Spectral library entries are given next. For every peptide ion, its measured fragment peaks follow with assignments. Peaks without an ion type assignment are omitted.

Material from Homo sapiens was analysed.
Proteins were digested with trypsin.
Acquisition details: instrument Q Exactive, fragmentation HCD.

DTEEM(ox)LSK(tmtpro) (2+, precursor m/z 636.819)
102.055 19 E immonium
189.087 16 a2
199.071 32 b2-H2O
203.102 2 internal-TE-CO
213.087 10 internal-TE-H2O
217.082 14 b2
231.097 6 internal-TE
233.132 9 internal-M(ox)L-CO
241.081 11 internal-EE-H2O
259.074 17 internal-EM(ox)-H2O
259.092 13 internal-EE
261.126 4 internal-M(ox)L
277.085 12 internal-EM(ox)
305.214 6 whole tag
328.113 26 b3-H2O
342.129 4 internal-TEE-H2O
346.124 9 b3
360.140 2 internal-TEE
388.117 23 internal-EEM(ox)-H2O
406.127 6 internal-EEM(ox)
451.319 40 y1
457.157 7 b4-H2O
475.167 10 b4
520.341 5 y2-H2O
538.351 100 y2
604.190 3 b5-H2O
622.201 3 b5
633.423 3 y3-H2O
651.435 39 y3
671.288 2 b6-CH4SO
734.472 15 y4-CH4SO
798.470 5 y4
863.515 5 y5-CH4SO
Reliability: firm, 99%

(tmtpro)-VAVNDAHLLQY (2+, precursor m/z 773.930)
101.071 2 Q immonium
110.071 100 H immonium
181.108 2 internal-AH-CO
209.103 4 internal-AH
223.155 4 internal-HL-CO
230.077 3 internal-ND
242.149 3 internal-LQ
251.150 5 internal-HL
292.129 3 y2-H2O
293.112 3 y2-NH3
305.214 2 whole tag
322.187 4 internal-AHL
329.146 2 internal-VND
364.234 1 internal-HLL
376.287 4 a1
400.183 1 internal-AVND
404.282 13 b1
438.174 1 internal-NDAH
475.319 15 b2
506.280 23 b7++
546.395 1 a3
562.823 5 b8++
574.387 11 b3
688.430 3 b4
803.457 33 b5
846.500 4 a6
874.494 61 b6
983.557 2 a7
1011.555 2 b7
Reliability: firm, 99%

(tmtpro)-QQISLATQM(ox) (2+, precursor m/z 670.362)
101.071 20 Q immonium
102.055 5 y1-CH4SO
155.081 8 internal-AT-H2O
157.133 5 internal-LA-CO
166.053 55 y1
173.092 7 internal-AT
173.128 10 internal-IS-CO
183.112 5 internal-IS-H2O
185.128 8 internal-LA
201.123 10 internal-IS
230.113 32 y2-CH4SO
276.100 42 y2-H2O
277.084 45 y2-NH3
294.111 15 y2
305.213 18 whole tag
395.158 9 y3
405.277 8 a1
433.272 63 b1
448.186 5 y4-H2O
533.335 12 a2
561.330 100 b2
646.419 17 a3
674.413 46 b3
733.451 8 a4
743.435 48 b4-H2O
761.445 76 b4
846.534 11 a5
856.519 16 b5-H2O
874.529 22 b5
945.565 15 b6
Reliability: firm, 99%